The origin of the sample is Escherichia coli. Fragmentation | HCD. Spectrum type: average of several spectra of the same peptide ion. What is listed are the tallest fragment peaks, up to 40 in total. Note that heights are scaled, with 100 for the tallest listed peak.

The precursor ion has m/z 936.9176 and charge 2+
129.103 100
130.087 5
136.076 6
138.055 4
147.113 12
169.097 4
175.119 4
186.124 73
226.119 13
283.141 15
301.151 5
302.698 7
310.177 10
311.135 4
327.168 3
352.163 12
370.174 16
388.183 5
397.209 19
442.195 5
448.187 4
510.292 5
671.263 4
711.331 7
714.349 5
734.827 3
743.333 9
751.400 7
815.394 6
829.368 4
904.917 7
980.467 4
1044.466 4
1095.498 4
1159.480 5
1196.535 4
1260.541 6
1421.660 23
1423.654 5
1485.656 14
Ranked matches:
* SDGKPQTDNDTGM(+15.99)ISYK (prob. 0.99)
Monoisotopic mass: 1871.8207 Da
Bonds covered: 10 of 16
Source protein: Uncharacterized lipoprotein YgdI (ygdI, P65292)
Protein positions: 37-53
Order not shown by the fragments: S1-K4, P5-Q6, N9-D10, G12-M13
Identified fragments: 129.103 y1-H2O, 130.087 y1-NH3, 136.076 imm(Y), 147.113 y1, 301.151 internal DGK, 310.177 y2, 327.168 internal PQT, 370.174 b4-H2O, 388.183 b4, 397.209 y3, 442.195 internal PQTD, 510.292 y4, 671.263 internal PQTDND, 711.331 y13-CH4SO++, 714.349 b7, 734.827 y13-NH3++, 743.333 y13++, 751.400 y7-CH4SO, 815.394 y7, 829.368 b8, 904.917 prec-CH4SO++, 980.467 y9-CH4SO, 1044.466 y9, 1095.498 y10-CH4SO, 1159.480 b11, 1196.535 y11-CH4SO, 1260.541 y11, 1421.660 y13-CH4SO, 1485.656 y13